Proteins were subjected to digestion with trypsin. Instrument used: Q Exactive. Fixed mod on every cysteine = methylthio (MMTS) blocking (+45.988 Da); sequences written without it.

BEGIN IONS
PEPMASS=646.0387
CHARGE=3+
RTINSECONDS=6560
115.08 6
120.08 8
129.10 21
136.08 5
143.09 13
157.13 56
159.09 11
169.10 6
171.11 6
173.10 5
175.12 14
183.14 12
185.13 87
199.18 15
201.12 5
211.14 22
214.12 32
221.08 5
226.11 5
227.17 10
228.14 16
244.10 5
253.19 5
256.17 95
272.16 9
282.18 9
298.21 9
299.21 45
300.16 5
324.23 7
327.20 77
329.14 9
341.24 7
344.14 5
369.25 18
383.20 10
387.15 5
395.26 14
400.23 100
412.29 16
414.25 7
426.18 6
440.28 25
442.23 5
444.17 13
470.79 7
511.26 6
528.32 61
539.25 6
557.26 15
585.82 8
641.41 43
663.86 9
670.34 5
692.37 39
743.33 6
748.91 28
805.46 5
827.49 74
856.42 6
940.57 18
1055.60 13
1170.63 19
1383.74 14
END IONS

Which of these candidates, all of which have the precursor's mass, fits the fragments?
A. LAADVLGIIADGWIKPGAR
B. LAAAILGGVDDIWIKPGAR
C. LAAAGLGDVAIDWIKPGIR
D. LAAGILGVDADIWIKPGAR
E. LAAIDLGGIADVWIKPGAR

B: LAAAILGGVDDIWIKPGAR. The matched b and y ions number 8 for A, 19 for B, 5 for C, 11 for D and 9 for E.

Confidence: 99%
Labelled peaks:
y4+: 400.23
b3+: 256.17
b2+: 185.13
b4+: 327.20
y7+: 827.49
y5+: 528.32
a2+: 157.13
a4+: 299.21
y6+: 641.41
y13++: 692.37
internal-AAA: 214.12
y14++: 748.91
y10+: 1170.63
y8+: 940.57
internal-AAIL: 369.25
y1+: 175.12
y13+: 1383.74
y9+: 1055.60
imm. W: 159.09
y4-NH3+: 383.20
internal-IL: 227.17
y12++: 663.86
internal-GGVD: 329.14
y10++: 585.82
y8++: 470.79
y7++: 414.25
internal-GVDD: 387.15
y15++: 805.46